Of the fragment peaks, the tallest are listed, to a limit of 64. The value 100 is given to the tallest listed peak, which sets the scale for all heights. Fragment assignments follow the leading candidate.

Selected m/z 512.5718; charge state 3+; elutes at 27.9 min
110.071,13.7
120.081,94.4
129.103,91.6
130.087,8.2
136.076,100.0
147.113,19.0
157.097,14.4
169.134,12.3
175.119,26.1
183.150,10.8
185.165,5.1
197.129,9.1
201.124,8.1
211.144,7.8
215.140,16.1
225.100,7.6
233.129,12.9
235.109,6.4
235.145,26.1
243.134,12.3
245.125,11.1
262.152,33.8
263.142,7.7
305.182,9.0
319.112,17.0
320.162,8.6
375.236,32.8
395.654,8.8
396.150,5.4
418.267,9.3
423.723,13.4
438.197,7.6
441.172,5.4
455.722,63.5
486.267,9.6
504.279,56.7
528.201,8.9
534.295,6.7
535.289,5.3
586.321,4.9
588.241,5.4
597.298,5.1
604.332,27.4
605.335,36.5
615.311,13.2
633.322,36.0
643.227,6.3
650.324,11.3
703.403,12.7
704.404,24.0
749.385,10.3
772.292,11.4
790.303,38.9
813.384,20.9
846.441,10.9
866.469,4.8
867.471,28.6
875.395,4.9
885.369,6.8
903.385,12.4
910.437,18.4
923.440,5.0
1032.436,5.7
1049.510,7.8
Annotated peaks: {"175.119": "y1", "262.152": "y2", "375.236": "y3", "504.279": "y4", "633.322": "y5", "1049.510": "y9", "588.241": "b5", "790.303": "b7", "395.654": "b7^2+", "903.385": "b8", "1032.436": "b9", "245.125": "y2-NH3", "486.267": "y4-H2O", "615.311": "y5-H2O", "772.292": "b7-H2O", "885.369": "b8-H2O", "235.109": "a2", "875.395": "a8", "441.172": "int(DSHT)", "110.071": "imm. H", "120.081": "imm. F"}
Peptide: FDSHTSDLEEISR - 99%
Mass error: +2.3 ppm | Backbone bonds with an ion: 8 of 12 | Stretches of unproven order: F1-H4, S6-D7

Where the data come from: Organism: Arabidopsis thaliana. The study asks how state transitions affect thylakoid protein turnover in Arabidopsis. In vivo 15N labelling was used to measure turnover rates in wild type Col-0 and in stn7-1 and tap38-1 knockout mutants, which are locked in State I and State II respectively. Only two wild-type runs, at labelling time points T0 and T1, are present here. Proteins were subjected to digestion with trypsin. Note that the data were acquired on Orbitrap Exploris 240 with HCD fragmentation.